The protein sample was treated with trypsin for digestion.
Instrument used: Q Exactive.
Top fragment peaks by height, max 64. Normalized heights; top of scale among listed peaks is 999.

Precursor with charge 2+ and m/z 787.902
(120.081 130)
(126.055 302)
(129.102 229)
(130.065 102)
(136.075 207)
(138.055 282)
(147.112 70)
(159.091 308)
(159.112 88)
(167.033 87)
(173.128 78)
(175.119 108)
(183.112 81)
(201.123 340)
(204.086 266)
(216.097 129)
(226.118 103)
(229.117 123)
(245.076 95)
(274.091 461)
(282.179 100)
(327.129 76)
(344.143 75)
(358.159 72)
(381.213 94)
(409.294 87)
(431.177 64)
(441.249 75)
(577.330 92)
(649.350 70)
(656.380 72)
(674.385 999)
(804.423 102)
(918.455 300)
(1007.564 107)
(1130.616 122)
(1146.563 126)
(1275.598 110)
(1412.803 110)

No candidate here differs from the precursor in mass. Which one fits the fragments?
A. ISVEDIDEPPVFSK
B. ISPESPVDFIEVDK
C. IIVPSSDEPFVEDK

A, that is, ISVEDIDEPPVFSK. b and y ions matched to peaks: 8 for A, 2 for B and 1 for C.

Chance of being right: 0.99
Fragment annotation:
120.081  imm(F)
129.102  y1-H2O
147.112  y1
173.128  a2
183.112  b2-H2O
201.123  b2
229.117  int. VE
245.076  int. ED
282.179  b3-H2O
344.143  int. VED
358.159  int. EDI
381.213  y3
431.177  int. SVED
441.249  int. PPVF
577.330  y5
656.380  y6-H2O
674.385  y6
918.455  y8
1146.563  y10
1275.598  y11